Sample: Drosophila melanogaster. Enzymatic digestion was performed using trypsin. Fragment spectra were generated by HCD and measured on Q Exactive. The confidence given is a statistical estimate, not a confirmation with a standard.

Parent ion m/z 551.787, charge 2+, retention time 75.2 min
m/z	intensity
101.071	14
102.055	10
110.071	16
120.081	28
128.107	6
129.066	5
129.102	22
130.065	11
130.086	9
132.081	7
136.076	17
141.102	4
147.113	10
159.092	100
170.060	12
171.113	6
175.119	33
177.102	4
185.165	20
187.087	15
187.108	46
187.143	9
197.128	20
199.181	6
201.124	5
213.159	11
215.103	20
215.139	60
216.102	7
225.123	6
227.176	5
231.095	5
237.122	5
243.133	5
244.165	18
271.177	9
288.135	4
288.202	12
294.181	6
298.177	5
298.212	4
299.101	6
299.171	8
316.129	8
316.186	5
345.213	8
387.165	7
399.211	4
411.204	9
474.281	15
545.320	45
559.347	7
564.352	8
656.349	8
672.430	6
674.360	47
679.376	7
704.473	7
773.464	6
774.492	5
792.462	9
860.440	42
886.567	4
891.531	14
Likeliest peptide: ELWEAWLR (confident, 99%)
Elemental formula: C53H75N13O13
Calculated monoisotopic mass: 1101.5607 Da
Observed mass: 1101.559 Da
Order not fixed by the main ion series: E1-L2
Marked peaks:
m/z 159.092: imm. W
m/z 215.139: a2
m/z 674.360: y5
m/z 545.320: y4
m/z 860.440: y6
m/z 175.119: y1
m/z 474.281: y3
m/z 288.202: y2
m/z 102.055: a1
m/z 411.204: b3-18
m/z 271.177: y2-17
m/z 656.349: y5-18
m/z 316.129: internal-WE
m/z 387.165: internal-WEA
m/z 225.123: b2-18
m/z 243.133: b2
m/z 288.135: internal-WE-28